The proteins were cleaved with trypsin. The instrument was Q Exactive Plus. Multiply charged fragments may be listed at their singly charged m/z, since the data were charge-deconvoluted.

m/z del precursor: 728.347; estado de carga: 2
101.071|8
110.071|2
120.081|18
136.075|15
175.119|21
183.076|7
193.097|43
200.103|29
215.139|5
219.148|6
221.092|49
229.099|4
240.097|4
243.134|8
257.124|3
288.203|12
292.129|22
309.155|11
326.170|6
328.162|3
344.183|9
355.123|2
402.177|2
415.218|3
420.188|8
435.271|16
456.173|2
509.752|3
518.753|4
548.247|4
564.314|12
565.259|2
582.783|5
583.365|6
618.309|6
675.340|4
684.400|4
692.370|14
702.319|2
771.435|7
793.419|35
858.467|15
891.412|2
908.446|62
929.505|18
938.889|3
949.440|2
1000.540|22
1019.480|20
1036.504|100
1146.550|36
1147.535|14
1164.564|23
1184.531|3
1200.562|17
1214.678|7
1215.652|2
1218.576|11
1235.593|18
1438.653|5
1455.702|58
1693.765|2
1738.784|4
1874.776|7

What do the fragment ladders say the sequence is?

The uncharged mass of the precursor at m/z 728.347 (2+) is 1454.679 Da.

y ladder, starting at 19.018 for water plus a proton, read from the C-terminus:
y1 175.119: +156.101 = R
y2 288.203: +113.084 = L/I
y3 435.271: +147.068 = F
y4 564.314: +129.043 = E
y5 692.370: +128.056 = Q
y6 793.419: +101.049 = T
y7 908.446: +115.027 = D
y8 1036.504: +128.058 = Q
y9 1164.564: +128.060 = Q
y10 1235.593: +71.029 = A
Subtracting the last y ion from MH+: 220.09 = perhaps G + Y (order unknown)

Start at 1.007 (a proton) and follow the b series from the N-terminus:
b2 221.092: +220.085 = perhaps G + Y (order unknown)
b3 292.129: +71.037 = A
b4 420.188: +128.059 = Q
b5 548.247: +128.059 = Q

Putting the steps together: [220.085]AQQDTQEFLR. This is not a full sequence. Leu and Ile weigh the same, so both are written L.

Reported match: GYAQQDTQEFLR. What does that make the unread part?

GY weighs 220.085, for the gap of 220.085.
The peptide's calculated mass is 1454.679 Da.

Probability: 99%
Fragment ions: y8 = 1036.504, y7 = 908.446, b2 = 221.092, a2 = 193.097, y9-H2O = 1146.550, y6 = 793.419, internal AQ = 200.103, y9 = 1164.564, b3 = 292.129, y1 = 175.119, y8-NH3 = 1019.480, y10 = 1235.593, imm F = 120.081, y3 = 435.271, imm Y = 136.075, y5 = 692.370, y9-NH3 = 1147.535, y2 = 288.203, y4 = 564.314, y10-NH3 = 1218.576, imm Q = 101.071, b4 = 420.188, y10++ = 618.309, y9++ = 582.783, y8++ = 518.753, y5-NH3 = 675.340, b5 = 548.247, internal AQQ = 328.162, y8-H2O++ = 509.752, internal QQ = 257.124, y7-NH3 = 891.412, b4-H2O = 402.177